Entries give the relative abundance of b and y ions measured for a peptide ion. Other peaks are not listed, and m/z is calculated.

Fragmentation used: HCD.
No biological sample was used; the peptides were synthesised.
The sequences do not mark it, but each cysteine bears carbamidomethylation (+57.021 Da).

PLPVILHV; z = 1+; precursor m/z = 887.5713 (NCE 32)
211.144: 290 = b2, 255.145: 930 = y2, 368.229: 560 = y3, 407.265: 790 = b4, 481.313: 460 = y4, 520.349: 1000 = b5, 633.433: 750 = b6, 677.434: 1000 = y6
770.492: 520 = b7

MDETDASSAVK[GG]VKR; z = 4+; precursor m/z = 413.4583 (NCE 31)
175.119: 300 = y1, 247.075: 250 = b2, 301.191: 20 = y7+++, 303.214: 180 = y2, 322.714: 190 = y4++, 330.201: 20 = y8+++, 372.248: 560 = y5++, 376.117: 180 = b3
402.282: 310 = y3, 407.767: 700 = y6++, 451.283: 1000 = y7++, 477.165: 90 = b4, 494.799: 680 = y8++, 530.317: 130 = y9++, 587.831: 60 = y10++, 592.192: 280 = b5
638.354: 70 = y11++, 644.420: 520 = y4, 663.229: 60 = b6, 743.489: 230 = y5, 814.526: 110 = y6, 901.558: 40 = y7

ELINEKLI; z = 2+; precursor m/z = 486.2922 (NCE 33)
243.134: 790 = b2, 356.218: 290 = b3, 365.229: 20 = y6++, 373.281: 20 = y3, 420.745: 90 = b7++, 470.261: 310 = b4, 599.304: 100 = b5, 729.451: 1000 = y6
840.483: 180 = b7

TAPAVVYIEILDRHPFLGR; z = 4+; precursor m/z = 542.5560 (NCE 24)
173.092: 193 = b2, 294.840: 36 = y7+++, 295.176: 96 = y5++, 408.572: 24 = y10+++, 441.756: 24 = y7++, 451.586: 12 = y11+++, 499.270: 24 = y8++, 543.635: 12 = y13+++
555.812: 36 = y9++, 576.658: 48 = y14+++, 589.346: 24 = y5, 609.681: 96 = y15+++, 612.354: 48 = y10++, 633.360: 84 = y16+++, 665.711: 1000 = y17+++, 676.875: 60 = y11++
689.390: 24 = y18+++, 733.417: 36 = y12++, 814.949: 96 = y13++, 815.466: 96 = b8, 864.483: 96 = y14++, 914.017: 60 = y15++, 949.536: 36 = y16++

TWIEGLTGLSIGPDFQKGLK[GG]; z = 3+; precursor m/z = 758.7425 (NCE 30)
261.156: 350 = y1, 288.134: 1000 = b2, 374.240: 60 = y2, 401.218: 130 = b3, 431.261: 110 = y3, 523.785: 190 = y8++, 530.261: 50 = b4, 552.296: 210 = y9++
559.356: 140 = y4, 587.282: 40 = b5, 608.838: 40 = y10++, 652.354: 50 = y11++, 687.415: 60 = y5, 700.366: 50 = b6, 708.896: 20 = y12++, 737.407: 40 = y13++
787.930: 90 = y14++, 801.414: 30 = b7, 834.483: 120 = y6, 858.436: 50 = b8, 872.983: 140 = y16++, 937.505: 160 = y17++, 949.510: 50 = y7, 971.520: 40 = b9
994.047: 230 = y18++, 1046.563: 350 = y8, 1058.552: 30 = b10, 1103.584: 630 = y9, 1216.668: 110 = y10, 1303.700: 160 = y11, 1416.785: 20 = y12, 1473.806: 40 = y13
1574.854: 30 = y14

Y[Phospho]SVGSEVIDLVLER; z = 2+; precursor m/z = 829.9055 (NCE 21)
175.119: 130 = y1, 304.162: 250 = y2, 331.069: 70 = b2, 417.246: 890 = y3, 487.159: 100 = b4, 516.314: 330 = y4, 629.398: 220 = y5, 664.875: 700 = y12++
744.425: 710 = y6, 802.302: 320 = b7, 857.509: 860 = y7, 915.386: 230 = b8, 956.578: 450 = y8, 1030.413: 100 = b9, 1085.620: 330 = y9, 1143.497: 110 = b10
1172.652: 310 = y10, 1229.674: 1000 = y11, 1242.565: 370 = b11

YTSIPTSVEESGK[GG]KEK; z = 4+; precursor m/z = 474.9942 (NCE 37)
147.113: 820 = y1, 265.118: 450 = b2, 276.155: 190 = y2, 352.150: 180 = b3, 395.725: 270 = y6++, 404.250: 320 = y3, 460.246: 160 = y7++, 465.234: 220 = b4
524.767: 350 = y8++, 574.301: 360 = y9++, 617.817: 300 = y10++, 646.388: 180 = y4, 668.341: 110 = y11++, 703.410: 390 = y5, 773.410: 140 = y13++, 790.442: 930 = y6
919.484: 810 = y7, 1048.527: 1000 = y8, 1147.595: 140 = y9, 1234.627: 110 = y10

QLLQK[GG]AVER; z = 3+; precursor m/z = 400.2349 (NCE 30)
175.119: 290 = y1, 202.119: 30 = y3++, 242.150: 170 = b2, 304.162: 360 = y2, 355.234: 90 = b3, 358.706: 140 = y5++, 403.230: 760 = y3, 474.267: 1000 = y4
479.277: 30 = y7++, 483.293: 70 = b4, 716.405: 180 = y5, 844.464: 50 = y6

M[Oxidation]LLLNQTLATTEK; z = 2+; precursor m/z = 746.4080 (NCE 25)
147.113: 120 = y1, 261.127: 650 = b2, 276.155: 30 = y2, 374.211: 1000 = b3, 377.203: 130 = y3, 478.251: 200 = y4, 487.295: 180 = b4, 549.288: 190 = y5
601.338: 70 = b5, 616.348: 90 = y11++, 662.372: 120 = y6, 672.890: 30 = y12++, 729.396: 70 = b6, 763.420: 300 = y7, 891.478: 290 = y8, 943.528: 390 = b8
1005.521: 820 = y9, 1014.565: 40 = b9, 1118.605: 930 = y10, 1231.689: 600 = y11

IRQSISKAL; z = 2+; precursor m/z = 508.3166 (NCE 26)
132.102: 40 = y1, 203.139: 180 = y2, 270.192: 30 = b2, 331.234: 50 = y3, 398.251: 60 = b3, 407.251: 160 = b7++, 418.266: 70 = y4, 442.769: 1000 = b8++
451.775: 210 = y8++, 598.367: 330 = b5, 685.399: 410 = b6, 746.441: 20 = y7, 813.494: 350 = b7, 884.531: 10 = b8, 902.542: 10 = y8

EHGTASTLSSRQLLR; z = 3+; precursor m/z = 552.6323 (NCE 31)
175.119: 50 = y1, 267.109: 150 = b2, 324.130: 30 = b3, 537.325: 20 = y9++, 580.841: 100 = y10++, 616.359: 140 = y11++, 666.883: 140 = y12++, 695.394: 1000 = y13++